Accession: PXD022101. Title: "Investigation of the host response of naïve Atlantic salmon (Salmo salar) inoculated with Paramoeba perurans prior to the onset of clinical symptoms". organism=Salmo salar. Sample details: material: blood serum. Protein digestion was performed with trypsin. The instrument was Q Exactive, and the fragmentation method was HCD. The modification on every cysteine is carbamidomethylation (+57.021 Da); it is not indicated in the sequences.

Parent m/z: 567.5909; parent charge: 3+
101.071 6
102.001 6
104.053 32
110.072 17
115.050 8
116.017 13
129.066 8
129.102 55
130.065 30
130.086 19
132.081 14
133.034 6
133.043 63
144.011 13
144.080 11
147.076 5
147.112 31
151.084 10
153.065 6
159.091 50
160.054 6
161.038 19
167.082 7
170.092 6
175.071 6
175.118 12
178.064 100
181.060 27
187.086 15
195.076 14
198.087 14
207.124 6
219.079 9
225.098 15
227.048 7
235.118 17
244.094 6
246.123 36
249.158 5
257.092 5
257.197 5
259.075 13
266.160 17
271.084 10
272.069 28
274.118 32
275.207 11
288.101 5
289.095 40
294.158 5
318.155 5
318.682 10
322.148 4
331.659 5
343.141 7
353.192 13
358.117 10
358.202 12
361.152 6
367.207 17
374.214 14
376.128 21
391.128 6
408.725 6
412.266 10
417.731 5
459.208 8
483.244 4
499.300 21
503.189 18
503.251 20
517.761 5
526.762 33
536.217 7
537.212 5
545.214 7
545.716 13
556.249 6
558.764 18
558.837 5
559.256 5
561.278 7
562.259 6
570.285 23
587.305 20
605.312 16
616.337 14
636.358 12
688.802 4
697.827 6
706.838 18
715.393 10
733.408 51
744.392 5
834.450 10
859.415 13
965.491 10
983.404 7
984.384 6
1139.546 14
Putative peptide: CQSWSSMTPHSHKK, firm
Modifications: only the fixed ones | Molecular formula: C71H109N23O22S2 | Calculated monoisotopic mass: 1699.7559 Da | Matched intensity: 59% | Bond coverage: 12 of 13 | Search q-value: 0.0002 | Taxon: Salmo salar | Neutral mass: 1699.751 Da
Ions assigned: a1 133.043 | y1-H2O 129.102 | y6 733.408 | imm. W 159.091 | b2 289.095 | int SW-CO 246.123 | y9++ 526.762 | int SW 274.118 | imm. M 104.053 | y1 147.112 | b2-NH3 272.069 | y10++ 570.285 | b3 376.128 | y4 499.300 | int PHSHK 587.305 | y1-NH3 130.086 | y12++ 706.838 | y6++ 367.207 | imm. H 110.072 | int PH 235.118 | int HK 266.160 | int HS 225.098 | int SHK 353.192 | y6-H2O++ 358.202 | y5 636.358 | y2 275.207 | b3-H2O 358.117 | y6-H2O 715.393 | y3 412.266 | y5++ 318.682 | y8 965.491 | y7 834.450 | b2-H2O 271.084 | int SM 219.079 | int PHSH 459.208 | y10-H2O++ 561.278 | int SWS-H2O 343.141 | y12-H2O++ 697.827 | imm. Q 101.071 | int PH-CO 207.124 | y7-H2O++ 408.725 | int SWS 361.152 | int SS 175.071 | y7++ 417.731 | y2-H2O 257.197 | y9-H2O++ 517.761 | int SS-CO 147.076 | int PHS 322.148
Likely interfering peptide: QM[Oxidation]DQLEAQR [z=2] - y1 175.118 | y3 374.214 | b3 391.128 | y5 616.337 | y6 744.392